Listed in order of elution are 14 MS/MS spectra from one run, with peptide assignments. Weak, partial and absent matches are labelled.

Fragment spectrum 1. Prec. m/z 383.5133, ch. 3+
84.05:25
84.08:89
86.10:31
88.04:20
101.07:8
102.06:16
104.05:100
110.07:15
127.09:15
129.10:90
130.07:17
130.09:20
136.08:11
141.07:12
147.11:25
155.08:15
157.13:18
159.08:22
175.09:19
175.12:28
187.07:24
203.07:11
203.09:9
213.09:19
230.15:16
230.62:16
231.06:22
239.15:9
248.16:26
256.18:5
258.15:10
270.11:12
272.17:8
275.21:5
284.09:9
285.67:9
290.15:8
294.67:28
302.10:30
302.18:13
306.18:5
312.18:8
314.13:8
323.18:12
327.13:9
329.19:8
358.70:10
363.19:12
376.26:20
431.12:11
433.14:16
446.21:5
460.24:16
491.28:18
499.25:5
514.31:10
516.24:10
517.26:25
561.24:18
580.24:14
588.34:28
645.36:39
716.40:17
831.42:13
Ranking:
1. MAN(+0.98)DAGPDTKK (confidence 98%)
Ions assigned:
147.11,y1
275.21,y2
376.26,y3
491.28,y4
588.34,y5
294.67,y5^2
645.36,y6
323.18,y6^2
716.40,y7
358.70,y7^2
831.42,y8
203.09,b2
433.14,b4
129.10,y1-H2O
130.09,y1-NH3
285.67,y5-H2O^2
175.09,a2
270.11,internal GPD
302.10,internal AN(+0.98)D
314.13,internal PDT
84.08,imm(K-NH3)
88.04,imm(D)
104.05,imm(M)

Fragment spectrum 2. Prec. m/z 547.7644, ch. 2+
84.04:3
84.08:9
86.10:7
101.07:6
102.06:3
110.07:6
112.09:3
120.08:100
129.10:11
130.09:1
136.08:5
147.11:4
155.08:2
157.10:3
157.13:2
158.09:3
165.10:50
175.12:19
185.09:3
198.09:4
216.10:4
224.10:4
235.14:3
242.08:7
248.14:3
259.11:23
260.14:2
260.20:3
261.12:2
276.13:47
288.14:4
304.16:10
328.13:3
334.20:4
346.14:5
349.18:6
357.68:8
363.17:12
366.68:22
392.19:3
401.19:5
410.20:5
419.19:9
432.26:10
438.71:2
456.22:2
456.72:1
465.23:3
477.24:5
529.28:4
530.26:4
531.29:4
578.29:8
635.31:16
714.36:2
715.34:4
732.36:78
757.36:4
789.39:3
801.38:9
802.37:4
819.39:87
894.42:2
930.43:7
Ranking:
1. FQSPGTQSSR (confidence 99%)
Ions assigned:
175.12,y1
349.18,y3
477.24,y4
578.29,y5
635.31,y6
732.36,y7
366.68,y7^2
819.39,y8
410.20,y8^2
276.13,b2
363.17,b3
158.09,y1-NH3
714.36,y7-H2O
357.68,y7-H2O^2
801.38,y8-H2O
802.37,y8-NH3
401.19,y8-H2O^2
930.43,y9-NH3
465.23,y9-H2O^2
259.11,b2-NH3
346.14,b3-NH3
248.14,a2
155.08,internal PG
157.10,internal SP-CO
185.09,internal SP
198.09,internal QS-H2O
216.10,internal QS
84.04,imm(Q-NH3)
101.07,imm(Q)
112.09,imm(R-NH3)
120.08,imm(F)

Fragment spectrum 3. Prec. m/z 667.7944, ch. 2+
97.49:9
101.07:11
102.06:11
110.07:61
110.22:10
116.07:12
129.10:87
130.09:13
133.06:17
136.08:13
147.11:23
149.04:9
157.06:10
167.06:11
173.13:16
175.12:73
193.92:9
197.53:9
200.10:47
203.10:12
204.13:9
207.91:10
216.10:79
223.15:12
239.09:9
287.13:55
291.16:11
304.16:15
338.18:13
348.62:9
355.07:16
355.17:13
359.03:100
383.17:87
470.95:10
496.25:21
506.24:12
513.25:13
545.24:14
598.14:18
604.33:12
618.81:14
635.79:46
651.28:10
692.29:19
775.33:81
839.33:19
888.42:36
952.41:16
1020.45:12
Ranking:
1. SSAHIM(+15.99)GEAMER (confidence 98%)
Ions assigned:
175.12,y1
304.16,y2
506.24,y4
692.29,y6
839.33,y7
952.41,y8
545.24,y9^2
383.17,b4
496.25,b5
287.13,y2-NH3
775.33,y7-CH4SO
888.42,y8-CH4SO
157.06,b2-H2O
355.17,a4
635.79,prec-CH4SO^2
102.06,imm(E)
110.07,imm(H)

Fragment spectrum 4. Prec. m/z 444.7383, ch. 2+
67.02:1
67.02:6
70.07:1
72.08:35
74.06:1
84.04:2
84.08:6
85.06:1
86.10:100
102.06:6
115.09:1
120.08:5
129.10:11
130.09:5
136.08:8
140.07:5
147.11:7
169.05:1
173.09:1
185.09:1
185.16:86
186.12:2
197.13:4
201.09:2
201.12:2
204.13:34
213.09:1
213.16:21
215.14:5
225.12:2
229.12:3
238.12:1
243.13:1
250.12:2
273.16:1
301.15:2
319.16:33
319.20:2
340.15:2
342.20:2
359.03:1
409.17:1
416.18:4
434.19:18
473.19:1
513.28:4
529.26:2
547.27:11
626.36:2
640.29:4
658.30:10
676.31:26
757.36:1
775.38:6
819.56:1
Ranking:
1. LVEIDN(+0.98)GK (confidence 99%)
Ions assigned:
147.11,y1
204.13,y2
319.16,y3
434.19,y4
547.27,y5
676.31,y6
775.38,y7
213.16,b2
342.20,b3
129.10,y1-H2O
130.09,y1-NH3
186.12,y2-H2O
301.15,y3-H2O
416.18,y4-H2O
529.26,y5-H2O
658.30,y6-H2O
185.16,a2
201.12,internal VE-CO
215.14,internal EI-CO
225.12,internal EI-H2O
229.12,internal VE
243.13,internal EI
473.19,internal EIDN(+0.98)
72.08,imm(V)
84.04,imm(E-H2O)
84.08,imm(K-NH3)
86.10,imm(L/I)
102.06,imm(E)

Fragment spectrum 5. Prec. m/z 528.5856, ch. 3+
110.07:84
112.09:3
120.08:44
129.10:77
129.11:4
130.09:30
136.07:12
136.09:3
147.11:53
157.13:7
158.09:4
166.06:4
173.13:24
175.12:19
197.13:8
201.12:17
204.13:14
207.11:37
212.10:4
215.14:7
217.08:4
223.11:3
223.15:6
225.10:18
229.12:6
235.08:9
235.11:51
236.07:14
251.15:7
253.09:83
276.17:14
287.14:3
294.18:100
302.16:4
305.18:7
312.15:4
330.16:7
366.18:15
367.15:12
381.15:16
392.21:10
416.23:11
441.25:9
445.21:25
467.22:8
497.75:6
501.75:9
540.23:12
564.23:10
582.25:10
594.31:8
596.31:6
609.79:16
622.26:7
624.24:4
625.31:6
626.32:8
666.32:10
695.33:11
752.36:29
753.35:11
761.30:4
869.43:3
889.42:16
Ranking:
1. DHISEIHSC(+57.02)ISTGK (confidence 75%)
Ions assigned:
147.11,y1
204.13,y2
305.18,y3
392.21,y4
752.36,y7
889.42,y8
445.21,y8^2
501.75,y9^2
609.79,y11^2
666.32,y12^2
253.09,b2
366.18,b3
582.25,b5
695.33,b6
540.23,b9^2
129.10,y1-H2O
130.09,y1-NH3
235.08,b2-H2O
564.23,b5-H2O
225.10,a2
173.13,internal IS-CO
201.12,internal IS
217.08,internal SE
223.15,internal HI-CO
251.15,internal HI
467.22,internal HISE
110.07,imm(H)

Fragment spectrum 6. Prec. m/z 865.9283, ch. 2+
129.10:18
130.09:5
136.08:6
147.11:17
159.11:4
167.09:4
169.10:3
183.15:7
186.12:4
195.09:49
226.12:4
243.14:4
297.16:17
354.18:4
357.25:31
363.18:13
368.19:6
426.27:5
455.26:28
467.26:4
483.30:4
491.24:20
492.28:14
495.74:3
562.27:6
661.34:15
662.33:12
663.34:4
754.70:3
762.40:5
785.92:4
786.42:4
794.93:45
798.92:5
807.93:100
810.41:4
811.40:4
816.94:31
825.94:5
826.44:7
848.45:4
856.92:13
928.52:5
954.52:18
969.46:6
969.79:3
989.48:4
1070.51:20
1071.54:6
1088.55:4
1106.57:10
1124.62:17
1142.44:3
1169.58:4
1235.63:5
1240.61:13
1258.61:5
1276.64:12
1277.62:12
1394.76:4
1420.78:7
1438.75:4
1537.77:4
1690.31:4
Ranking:
1. HGPAQAVTGTSVTS(+79.97)PIK (confidence 95%)
Ions assigned:
147.11,y1
357.25,y3
811.40,y7
969.46,y9
1070.51,y10
1169.58,y11
1240.61,y12
195.09,b2
363.18,b4
491.24,b5
562.27,b6
661.34,b7
762.40,b8
1106.57,b12
129.10,y1-H2O
130.09,y1-NH3
426.27,y4-H3PO4
989.48,b11-H2O
495.74,b11-NH3^2
1088.55,b12-H2O
1276.64,b14-H3PO4
167.09,a2
816.94,prec-H3PO4^2
856.92,prec-H2O^2
169.10,internal PA
226.12,internal GPA
297.16,internal PAQ
354.18,internal GPAQ
368.19,internal PAQA
467.26,internal PAQAV

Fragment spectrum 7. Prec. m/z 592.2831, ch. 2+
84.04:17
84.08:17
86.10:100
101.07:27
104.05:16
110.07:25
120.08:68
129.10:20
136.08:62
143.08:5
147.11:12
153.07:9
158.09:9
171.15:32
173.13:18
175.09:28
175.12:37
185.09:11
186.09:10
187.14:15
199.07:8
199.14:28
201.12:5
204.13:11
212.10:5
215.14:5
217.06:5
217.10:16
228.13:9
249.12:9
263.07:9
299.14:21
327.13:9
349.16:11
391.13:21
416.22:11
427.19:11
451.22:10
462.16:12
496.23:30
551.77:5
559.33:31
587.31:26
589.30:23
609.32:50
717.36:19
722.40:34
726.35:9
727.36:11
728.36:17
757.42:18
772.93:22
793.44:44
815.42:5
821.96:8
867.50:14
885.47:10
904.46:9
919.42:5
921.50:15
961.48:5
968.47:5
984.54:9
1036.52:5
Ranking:
1. M(+15.99)DQAIIFC(+71.04)R (confidence 90%)
Ions assigned:
175.12,y1
349.16,y2
496.23,y3
609.32,y4
722.40,y5
793.44,y6
921.50,y7
1036.52,y8
263.07,b2
391.13,b3
462.16,b4
158.09,y1-NH3
904.46,y7-NH3
199.07,b2-CH4SO
327.13,b3-CH4SO
84.04,imm(Q-NH3)
86.10,imm(L/I)
101.07,imm(Q)
104.05,imm(M)
120.08,imm(F)

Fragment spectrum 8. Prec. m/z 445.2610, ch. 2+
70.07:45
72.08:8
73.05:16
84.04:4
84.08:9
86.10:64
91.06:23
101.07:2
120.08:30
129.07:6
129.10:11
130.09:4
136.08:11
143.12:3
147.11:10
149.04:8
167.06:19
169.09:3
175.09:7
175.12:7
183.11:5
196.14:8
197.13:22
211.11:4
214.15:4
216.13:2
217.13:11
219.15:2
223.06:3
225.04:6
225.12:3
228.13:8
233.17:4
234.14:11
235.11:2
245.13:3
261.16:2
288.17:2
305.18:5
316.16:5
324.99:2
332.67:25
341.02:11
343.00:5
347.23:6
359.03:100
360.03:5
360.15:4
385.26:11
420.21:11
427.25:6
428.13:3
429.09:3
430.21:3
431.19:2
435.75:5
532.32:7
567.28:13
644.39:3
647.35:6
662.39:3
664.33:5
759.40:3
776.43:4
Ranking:
1. LNLW(+15.99)ISK (confidence 75%)
Ions assigned:
147.11,y1
234.14,y2
347.23,y3
662.39,y5
776.43,y6
228.13,b2
129.10,y1-H2O
130.09,y1-NH3
216.13,y2-H2O
759.40,y6-NH3
211.11,b2-NH3
84.08,imm(K-NH3)
86.10,imm(L/I)

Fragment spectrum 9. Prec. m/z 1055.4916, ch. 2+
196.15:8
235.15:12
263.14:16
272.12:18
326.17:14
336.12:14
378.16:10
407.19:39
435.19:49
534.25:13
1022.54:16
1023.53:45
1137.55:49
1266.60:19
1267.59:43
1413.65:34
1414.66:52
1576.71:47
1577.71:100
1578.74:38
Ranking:
1. VGDYVYFEN(+0.98)SSSNPYLVR (confidence 85%)
Ions assigned:
1022.54,y9
1137.55,y10
1266.60,y11
1413.65,y12
1576.71,y13
272.12,b3
435.19,b4
534.25,b5
407.19,a4
336.12,internal GDY
378.16,internal DYV
1414.66,y12 iso1

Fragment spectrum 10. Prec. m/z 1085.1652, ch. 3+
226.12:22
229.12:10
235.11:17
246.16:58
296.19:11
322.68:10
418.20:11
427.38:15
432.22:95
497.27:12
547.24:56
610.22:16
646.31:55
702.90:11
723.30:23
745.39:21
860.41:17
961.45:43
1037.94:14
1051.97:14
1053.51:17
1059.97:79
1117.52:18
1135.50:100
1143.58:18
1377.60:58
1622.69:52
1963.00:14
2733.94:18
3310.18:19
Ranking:
1. YALDEMPTTLPQGTINMNQC(+71.04)TDVVDGEAR (confidence 40%)
Ions assigned:
246.16,y2
432.22,y4
547.24,y5
646.31,y6
745.39,y7
860.41,y8
961.45,y9
1135.50,y10
1377.60,y12
1622.69,y14
1059.97,y19^2
235.11,b2
723.30,b6
1117.52,b10-H2O
226.12,internal PQ
229.12,internal LD

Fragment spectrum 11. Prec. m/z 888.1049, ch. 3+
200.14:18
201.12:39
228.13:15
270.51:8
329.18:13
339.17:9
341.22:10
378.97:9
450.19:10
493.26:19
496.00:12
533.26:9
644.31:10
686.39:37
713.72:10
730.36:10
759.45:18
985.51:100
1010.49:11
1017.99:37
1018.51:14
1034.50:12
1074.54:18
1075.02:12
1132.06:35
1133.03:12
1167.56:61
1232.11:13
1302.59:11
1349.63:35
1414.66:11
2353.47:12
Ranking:
1. SLQADISQAAQIINSDPSDAQQALR + a sodium ion in place of a proton (+21.982 Da) (site open) (confidence 40%)
Ions assigned:
686.39,y6
493.26,y9^2
1017.99,y19^2
1074.54,y20^2
1132.06,y21^2
1167.56,y22^2
201.12,b2
329.18,b3
985.51,b10
200.14,internal IN-CO
228.13,internal IN
341.22,internal IIN

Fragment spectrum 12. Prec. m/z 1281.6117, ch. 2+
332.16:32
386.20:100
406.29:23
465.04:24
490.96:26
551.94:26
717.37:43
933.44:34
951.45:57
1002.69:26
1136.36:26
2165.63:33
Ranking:
1. ATGPHDTLGTPEFLSSSFPFSPVGN (confidence 60%)
Ions assigned:
386.20,y4
717.37,y7
951.45,b10
933.44,b10-H2O
332.16,internal SFP

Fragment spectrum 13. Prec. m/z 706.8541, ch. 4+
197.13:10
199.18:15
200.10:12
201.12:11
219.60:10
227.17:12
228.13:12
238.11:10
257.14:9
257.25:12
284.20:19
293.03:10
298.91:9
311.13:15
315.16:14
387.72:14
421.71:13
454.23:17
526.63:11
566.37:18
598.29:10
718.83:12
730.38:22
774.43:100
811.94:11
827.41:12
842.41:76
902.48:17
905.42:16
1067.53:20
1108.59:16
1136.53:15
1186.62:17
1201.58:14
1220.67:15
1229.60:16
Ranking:
1. LNSIMQASLPVQEYLFM(+15.99)PFDQAHK picked at isotope +1 (confidence 55%)
Ions assigned:
598.29,y5
200.10,y5^3
842.41,y7
421.71,y7^2
228.13,b2
315.16,b3
827.41,b8-H2O
730.38,internal PVQEYL

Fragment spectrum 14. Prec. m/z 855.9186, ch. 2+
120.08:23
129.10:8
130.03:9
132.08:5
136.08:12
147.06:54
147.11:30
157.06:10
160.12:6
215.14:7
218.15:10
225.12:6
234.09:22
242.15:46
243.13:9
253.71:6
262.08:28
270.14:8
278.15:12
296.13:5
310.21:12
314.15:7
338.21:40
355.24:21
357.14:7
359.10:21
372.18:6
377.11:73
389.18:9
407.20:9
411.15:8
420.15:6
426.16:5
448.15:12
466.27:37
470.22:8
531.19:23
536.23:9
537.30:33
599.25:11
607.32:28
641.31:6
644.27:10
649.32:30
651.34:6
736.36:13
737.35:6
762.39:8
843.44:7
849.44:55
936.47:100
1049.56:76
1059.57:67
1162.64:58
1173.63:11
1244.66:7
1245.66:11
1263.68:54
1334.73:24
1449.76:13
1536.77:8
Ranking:
1. C(+71.04)SDATLLSSLLEEMK (confidence 90%)
Ions assigned:
147.11,y1
278.15,y2
407.20,y3
536.23,y4
649.32,y5
849.44,y7
936.47,y8
1049.56,y9
1162.64,y10
1263.68,y11
1334.73,y12
1449.76,y13
1536.77,y14
262.08,b2
377.11,b3
448.15,b4
129.10,y1-H2O
389.18,y3-H2O
1245.66,y11-H2O
359.10,b3-H2O
531.19,b5-H2O
644.27,b6-H2O
147.06,a1
234.09,a2
420.15,a4
215.14,internal TL
225.12,internal LE-H2O
243.13,internal LE

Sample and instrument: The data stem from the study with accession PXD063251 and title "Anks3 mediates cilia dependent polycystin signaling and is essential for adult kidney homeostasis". Organism(s): Mus musculus. The study asks how Anks3 mediates cilia-dependent polycystin signaling in the kidney. Anks3 was immunoprecipitated from primary kidney cell cultures of an inducible Pkd1 conditional mouse line, with (Pkd1 knockout) or without (wild type) in vitro doxycycline induction, three mice each. The Anks3 interactors and phosphorylation changes were compared by label-free proteomics. Sample conditions: strain: Pkd1 flox/flox; Pax8rtTA; TetOCre; material: primary kidney cell culture; extract: anti-Anks3 immunoprecipitate, 75 kDa gel band. Proteins were proteolysed with trypsin. The experiment used Q Exactive Plus as its mass spectrometer.